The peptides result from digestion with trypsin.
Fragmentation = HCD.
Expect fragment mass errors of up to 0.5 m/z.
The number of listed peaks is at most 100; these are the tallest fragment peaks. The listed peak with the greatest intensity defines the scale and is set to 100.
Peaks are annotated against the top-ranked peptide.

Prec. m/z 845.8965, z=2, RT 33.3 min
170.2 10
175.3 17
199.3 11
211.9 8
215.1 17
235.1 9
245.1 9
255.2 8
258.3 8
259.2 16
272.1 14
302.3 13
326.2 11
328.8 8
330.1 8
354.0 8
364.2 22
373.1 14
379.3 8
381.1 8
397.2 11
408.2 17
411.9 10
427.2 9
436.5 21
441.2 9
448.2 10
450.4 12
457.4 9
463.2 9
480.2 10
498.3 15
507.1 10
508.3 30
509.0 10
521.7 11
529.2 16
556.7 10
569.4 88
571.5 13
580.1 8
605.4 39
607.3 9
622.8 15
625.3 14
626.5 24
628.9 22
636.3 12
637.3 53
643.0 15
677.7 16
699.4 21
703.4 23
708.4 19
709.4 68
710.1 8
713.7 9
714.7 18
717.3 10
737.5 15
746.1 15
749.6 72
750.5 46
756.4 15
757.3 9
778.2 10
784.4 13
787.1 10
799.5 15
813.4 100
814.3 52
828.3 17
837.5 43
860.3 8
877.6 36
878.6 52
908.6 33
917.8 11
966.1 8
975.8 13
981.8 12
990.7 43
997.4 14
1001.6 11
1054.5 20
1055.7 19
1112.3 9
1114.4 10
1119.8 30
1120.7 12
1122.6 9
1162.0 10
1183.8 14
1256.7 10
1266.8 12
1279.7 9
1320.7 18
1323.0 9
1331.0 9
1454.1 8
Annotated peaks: 175.3 -> y1, 569.4 -> y5, 813.4 -> y7, 1054.5 -> y9, 1320.7 -> y11, 709.4 -> y12 2+, 508.3 -> b5, 637.3 -> b6, 878.6 -> b8, 1122.6 -> b10, 699.4 -> y6-NH3, 354.0 -> b4-NH3, 860.3 -> b8-H2O, 480.2 -> a5, 814.3 -> y7 iso1
Peptide: SGEPHELQPM[Oxidation]PPAER [very high]
Modified residues: oxidation on M10 | Elemental formula: C71H111N21O25S | Precursor mass error: +0.2 ppm | Share of listed intensity explained: 30% | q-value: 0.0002 | Source protein: Jag-related protein (DR_0246, Q9RXR1) | Position in protein: 146-160 | Taxon: Deinococcus radiodurans | Observed mass: 1689.778 Da